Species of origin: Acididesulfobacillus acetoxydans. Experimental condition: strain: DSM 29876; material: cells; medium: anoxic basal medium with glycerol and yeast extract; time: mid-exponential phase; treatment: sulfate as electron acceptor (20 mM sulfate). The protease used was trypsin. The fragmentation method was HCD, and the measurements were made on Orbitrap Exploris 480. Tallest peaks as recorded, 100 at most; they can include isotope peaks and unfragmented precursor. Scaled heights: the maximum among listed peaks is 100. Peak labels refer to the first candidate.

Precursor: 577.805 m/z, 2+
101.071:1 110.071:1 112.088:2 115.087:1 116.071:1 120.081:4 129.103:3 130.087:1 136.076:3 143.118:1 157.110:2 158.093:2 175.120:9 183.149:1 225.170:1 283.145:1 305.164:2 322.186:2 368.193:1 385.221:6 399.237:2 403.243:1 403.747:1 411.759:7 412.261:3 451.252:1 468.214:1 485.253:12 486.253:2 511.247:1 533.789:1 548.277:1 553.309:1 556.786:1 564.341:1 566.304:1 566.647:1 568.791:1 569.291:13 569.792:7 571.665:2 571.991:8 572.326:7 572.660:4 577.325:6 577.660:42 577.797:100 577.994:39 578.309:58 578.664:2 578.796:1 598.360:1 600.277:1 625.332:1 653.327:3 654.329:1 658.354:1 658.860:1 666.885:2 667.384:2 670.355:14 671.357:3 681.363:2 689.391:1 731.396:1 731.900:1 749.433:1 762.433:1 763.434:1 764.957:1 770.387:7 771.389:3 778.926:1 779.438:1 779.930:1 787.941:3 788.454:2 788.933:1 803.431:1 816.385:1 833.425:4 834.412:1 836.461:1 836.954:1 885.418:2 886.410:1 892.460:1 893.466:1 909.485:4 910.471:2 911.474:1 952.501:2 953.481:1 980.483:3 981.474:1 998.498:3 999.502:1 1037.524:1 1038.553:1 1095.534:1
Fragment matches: y1 175.120, y2 322.186, y3 485.253, y4 600.277, y6 770.387, y7 885.418, y8 998.498, b3 385.221, b6 670.355, b7 833.425, b8 980.483, y1-H2O 157.110, y1-NH3 158.093, y2-NH3 305.164, y8-NH3 981.474, b3-NH3 368.193, b6-NH3 653.327, b7-NH3 816.385, p-H2O^2 568.791, p-NH3^2 569.291, imm R-NH3 112.088, imm F 120.081, imm Y 136.076, y3 iso1 486.253, p-NH3^2 iso1 569.792, b6-NH3 iso1 654.329, b6 iso1 671.357, y6 iso1 771.389, y8 iso1 999.502
Interpretation: RIDGLDYFR 0.99
Bonds covered: 7 of 8
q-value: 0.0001
Protein: Glycolate oxidase iron-sulfur subunit (DEACI_0107, A0A8S0WKM8)
Protein positions: 133-141
Residues whose order the peaks leave open: G4-L5